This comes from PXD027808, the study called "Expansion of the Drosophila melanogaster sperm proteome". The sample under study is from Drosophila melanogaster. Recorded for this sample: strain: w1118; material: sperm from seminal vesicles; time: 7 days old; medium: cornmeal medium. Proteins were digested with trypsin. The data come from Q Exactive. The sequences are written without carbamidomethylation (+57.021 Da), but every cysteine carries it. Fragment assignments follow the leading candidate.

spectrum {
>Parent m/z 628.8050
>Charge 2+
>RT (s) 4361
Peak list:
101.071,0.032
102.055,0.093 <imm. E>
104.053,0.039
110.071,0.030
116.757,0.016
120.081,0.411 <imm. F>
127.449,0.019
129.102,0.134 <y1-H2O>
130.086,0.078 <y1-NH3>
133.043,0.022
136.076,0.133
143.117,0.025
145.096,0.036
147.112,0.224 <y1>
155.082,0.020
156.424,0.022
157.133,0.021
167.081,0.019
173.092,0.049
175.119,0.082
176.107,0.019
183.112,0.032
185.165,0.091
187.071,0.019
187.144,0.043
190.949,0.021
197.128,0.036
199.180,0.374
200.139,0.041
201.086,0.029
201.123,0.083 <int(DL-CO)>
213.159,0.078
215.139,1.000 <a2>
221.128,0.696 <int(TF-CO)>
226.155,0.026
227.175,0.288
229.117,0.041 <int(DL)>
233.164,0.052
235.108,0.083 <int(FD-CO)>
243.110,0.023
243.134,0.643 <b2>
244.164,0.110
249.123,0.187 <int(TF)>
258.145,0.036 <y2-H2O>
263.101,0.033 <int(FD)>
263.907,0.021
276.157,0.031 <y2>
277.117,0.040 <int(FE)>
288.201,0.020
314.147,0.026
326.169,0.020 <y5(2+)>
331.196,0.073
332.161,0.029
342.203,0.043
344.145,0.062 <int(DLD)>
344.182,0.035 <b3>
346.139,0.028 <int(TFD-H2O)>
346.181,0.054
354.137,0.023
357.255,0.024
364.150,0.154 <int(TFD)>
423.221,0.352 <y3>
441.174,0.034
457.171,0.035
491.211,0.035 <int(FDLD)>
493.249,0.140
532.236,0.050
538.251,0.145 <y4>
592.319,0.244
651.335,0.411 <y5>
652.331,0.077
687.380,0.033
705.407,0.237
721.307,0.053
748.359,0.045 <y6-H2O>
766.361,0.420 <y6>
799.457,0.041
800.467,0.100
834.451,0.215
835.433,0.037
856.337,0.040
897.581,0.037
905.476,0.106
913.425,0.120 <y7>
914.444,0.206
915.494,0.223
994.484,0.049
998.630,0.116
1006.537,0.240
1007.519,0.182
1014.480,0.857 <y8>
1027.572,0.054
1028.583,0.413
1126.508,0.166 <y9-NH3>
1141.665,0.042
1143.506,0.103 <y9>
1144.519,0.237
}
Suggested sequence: IETFDLDFEK 99%
Modified residues: none | Formula: C58H85N11O20 | Calculated mass: 1255.5972 Da | Precursor error: -1.4 ppm | Explained intensity: 56% | Bonds covered: 9 of 9 | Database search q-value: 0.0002 | Source protein: Male fertility factor kl3 (kl-3, A8Y5B7) | Protein positions: 528-537 | Observed mass: 1255.595 Da | Order not fixed by the main ion series: none